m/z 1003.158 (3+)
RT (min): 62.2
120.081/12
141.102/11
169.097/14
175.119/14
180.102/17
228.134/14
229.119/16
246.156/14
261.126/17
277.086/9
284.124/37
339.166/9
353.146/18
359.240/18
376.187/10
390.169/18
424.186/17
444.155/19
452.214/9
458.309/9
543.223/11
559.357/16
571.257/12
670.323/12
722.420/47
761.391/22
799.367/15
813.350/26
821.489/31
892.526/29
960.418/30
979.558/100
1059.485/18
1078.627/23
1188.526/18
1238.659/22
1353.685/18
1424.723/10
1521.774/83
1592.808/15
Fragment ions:
m/z 175.119: y1 +R
m/z 246.156: y2 +A
m/z 359.240: y3 +L
m/z 458.309: y4 +V
m/z 559.357: y5 +T
m/z 722.420: y6 +Y
m/z 821.489: y7 +V
m/z 892.526: y8 +A
m/z 979.558: y9 +S
m/z 1078.627: y10 +V
m/z 1238.659: y11 +C[Carbamidomethyl]
m/z 1353.685: y12 +D
m/z 1424.723: y13 +A
m/z 1521.774: y14 +P
m/z 761.391: y14^2
m/z 1592.808: y15 +A
m/z 261.126: b2 +LM[Oxidation]
m/z 390.169: b3 +E
m/z 813.350: b6 +PYY
m/z 960.418: b7 +F
m/z 1059.485: b8 +V
m/z 1188.526: b9 +E
m/z 141.102: int AP-CO
m/z 169.097: int AP
m/z 228.134: int VQ
m/z 229.119: int VE
m/z 277.086: int M[Oxidation]E
m/z 284.124: int PAD
m/z 376.187: int FVE
m/z 424.186: int PYY
m/z 444.155: int PADC[Carbamidomethyl]
m/z 543.223: int PADC[Carbamidomethyl]V
m/z 571.257: int PYYF
m/z 670.323: int PYYFV
m/z 799.367: int PYYFVE
m/z 120.081: imm. F
Candidate sequences:
- LM[Oxidation]EPYYFVEVQAPADC[Carbamidomethyl]VSAVYTVLAR: confident, 99%
Mods: oxidation on M2 and carbamidomethylation on C16; Chemical formula: C137H207N31O41S2; Calculated monoisotopic mass: 3006.4507 Da; Observed mass: 3006.452 Da

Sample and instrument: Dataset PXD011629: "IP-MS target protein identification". Sample details: material: SDS-PAGE gel band of immunoprecipitate; treatment: immunoprecipitation with monoclonal antibody; extract: antibody pull-down, in-gel digest. The peptides come from proteins digested with trypsin. Acquired with HCD fragmentation.